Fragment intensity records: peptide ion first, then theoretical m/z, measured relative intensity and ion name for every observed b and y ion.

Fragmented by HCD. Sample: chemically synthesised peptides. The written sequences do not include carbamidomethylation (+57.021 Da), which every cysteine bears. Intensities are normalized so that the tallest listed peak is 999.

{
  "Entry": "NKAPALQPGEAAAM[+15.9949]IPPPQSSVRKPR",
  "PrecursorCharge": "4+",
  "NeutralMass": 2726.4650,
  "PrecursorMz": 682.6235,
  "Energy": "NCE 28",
  "mz": [175.119, 243.145, 272.172, 298.182, 314.182, 362.211, 384.560, 411.235, 416.911, 439.248, 454.605, 482.272, 503.769, 527.809, 539.288, 574.654, 574.807, 576.336, 595.356, 610.325, 624.862, 669.026, 681.404, 683.843, 723.415, 740.385, 754.922, 790.440, 825.959, 861.478, 954.510, 1003.036, 1006.532, 1077.569, 1148.606, 1219.643, 1366.678],
  "intensity": [8, 39, 6, 11, 58, 22, 9, 12, 113, 6, 7, 46, 19, 18, 32, 7, 40, 88, 65, 64, 999, 165, 158, 242, 206, 46, 143, 137, 60, 33, 12, 61, 16, 13, 16, 15, 7],
  "ann": ["y1", "b2", "y2", "b6(2+)", "b3", "b7(2+)", "y10(3+)", "b4", "y11(3+)", "b9(2+)", "y12(3+)", "b5", "b10(2+)", "y9(2+)", "b11(2+)", "y16(3+)", "b12(2+)", "y10(2+)", "b6", "b13(2+)", "y11(2+)", "y19(3+)", "y12(2+)", "b14(2+)", "b7", "b15(2+)", "y13(2+)", "y14(2+)", "y15(2+)", "y16(2+)", "y18(2+)", "y19(2+)", "b10", "b11", "b12", "b13", "b14"]
}

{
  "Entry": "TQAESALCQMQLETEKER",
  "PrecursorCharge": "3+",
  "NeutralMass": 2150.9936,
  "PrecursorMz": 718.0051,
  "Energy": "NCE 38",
  "mz": [175.119, 230.114, 301.151, 304.162, 331.677, 430.193, 432.257, 561.299, 582.290, 588.262, 646.319, 662.347, 701.346, 726.334, 782.877, 791.389, 818.395, 904.473, 961.951, 989.436, 989.448, 1032.532, 1163.573, 1291.631, 1451.662, 1564.746],
  "intensity": [342, 999, 242, 102, 15, 22, 319, 132, 54, 59, 57, 474, 48, 131, 78, 571, 52, 656, 20, 18, 18, 546, 588, 305, 336, 56],
  "ann": ["y1", "b2", "b3", "y2", "y5(2+)", "b4", "y3", "y4", "y9(2+)", "b6", "y10(2+)", "y5", "b7", "y11(2+)", "y12(2+)", "y6", "y13(2+)", "y7", "y16(2+)", "b9", "b17(2+)", "y8", "y9", "y10", "y11", "y12"]
}

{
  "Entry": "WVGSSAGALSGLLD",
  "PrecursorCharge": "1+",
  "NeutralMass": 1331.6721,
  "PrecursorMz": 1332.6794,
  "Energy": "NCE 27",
  "mz": [716.336, 745.409, 816.446, 829.420, 916.452, 973.474, 1047.532, 1086.558, 1199.642],
  "intensity": [635, 278, 230, 792, 437, 253, 556, 999, 797],
  "ann": ["b8", "y8", "y9", "b9", "b10", "b11", "y12", "b12", "b13"]
}